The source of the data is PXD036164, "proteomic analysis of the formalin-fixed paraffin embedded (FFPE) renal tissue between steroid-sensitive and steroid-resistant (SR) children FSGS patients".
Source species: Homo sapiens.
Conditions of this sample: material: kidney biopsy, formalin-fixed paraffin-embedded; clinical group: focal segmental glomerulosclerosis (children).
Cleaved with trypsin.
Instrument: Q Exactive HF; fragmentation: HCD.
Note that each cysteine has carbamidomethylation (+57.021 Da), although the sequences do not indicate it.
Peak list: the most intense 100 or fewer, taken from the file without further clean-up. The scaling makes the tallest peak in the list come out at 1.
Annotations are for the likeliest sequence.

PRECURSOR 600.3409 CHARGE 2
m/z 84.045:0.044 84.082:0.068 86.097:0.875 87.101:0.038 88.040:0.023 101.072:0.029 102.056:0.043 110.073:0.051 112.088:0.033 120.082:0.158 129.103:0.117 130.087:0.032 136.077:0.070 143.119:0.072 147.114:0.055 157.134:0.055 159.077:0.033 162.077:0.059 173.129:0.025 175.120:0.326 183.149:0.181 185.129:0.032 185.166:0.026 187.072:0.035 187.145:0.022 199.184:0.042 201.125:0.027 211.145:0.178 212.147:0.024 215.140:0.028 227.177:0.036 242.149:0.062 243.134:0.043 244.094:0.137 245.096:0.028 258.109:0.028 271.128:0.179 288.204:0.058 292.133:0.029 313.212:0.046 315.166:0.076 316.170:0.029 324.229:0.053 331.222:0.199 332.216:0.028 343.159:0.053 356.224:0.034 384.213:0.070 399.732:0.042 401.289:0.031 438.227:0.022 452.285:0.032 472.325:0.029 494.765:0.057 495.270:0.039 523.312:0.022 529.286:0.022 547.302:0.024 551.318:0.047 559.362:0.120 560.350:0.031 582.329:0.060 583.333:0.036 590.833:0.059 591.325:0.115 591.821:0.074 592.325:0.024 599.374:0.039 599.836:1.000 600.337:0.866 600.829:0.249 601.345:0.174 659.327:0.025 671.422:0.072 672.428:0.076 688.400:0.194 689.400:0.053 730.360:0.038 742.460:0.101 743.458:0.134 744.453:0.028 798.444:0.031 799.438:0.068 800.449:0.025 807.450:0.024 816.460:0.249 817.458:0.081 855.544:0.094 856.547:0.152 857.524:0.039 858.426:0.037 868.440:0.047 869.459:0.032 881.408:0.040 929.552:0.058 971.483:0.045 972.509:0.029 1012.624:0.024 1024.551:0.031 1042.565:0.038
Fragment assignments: 84.045: immonium E-H2O, 86.097: immonium L/I, 87.101: immonium L/I M+1, 101.072: immonium Q, 102.056: immonium E, 112.088: immonium R-NH3, 175.120: y1, 243.134: a2, 271.128: b2, 288.204: y2, 356.224: a3, 384.213: b3, 399.732: y7-H2O++, 401.289: y3, 472.325: y4, 559.362: y5, 591.325: parent-H2O++, 591.821: parent-H2O++ M+1, 592.325: parent-H2O++ M+2, 600.337: parent++, 688.400: y6, 689.400: y6 M+1, 798.444: y7-H2O, 799.438: y7-NH3, 816.460: y7, 817.458: y7 M+1, 929.552: y8
Assignment: [Formyl]-ELLQESALIR, very likely
Mods: formylation on the N-terminus
Molecular formula: C52H90N14O18
Calculated mass: 1198.6558 Da
Share of listed intensity explained: 42%
Backbone bonds with an ion: 8 of 9
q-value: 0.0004
From protein: Heat shock protein 75 kDa, mitochondrial (TRAP1, Q12931)
Position in protein: 403-412
Neutral mass: 1198.667 Da
Order not shown by the fragments: E1-L2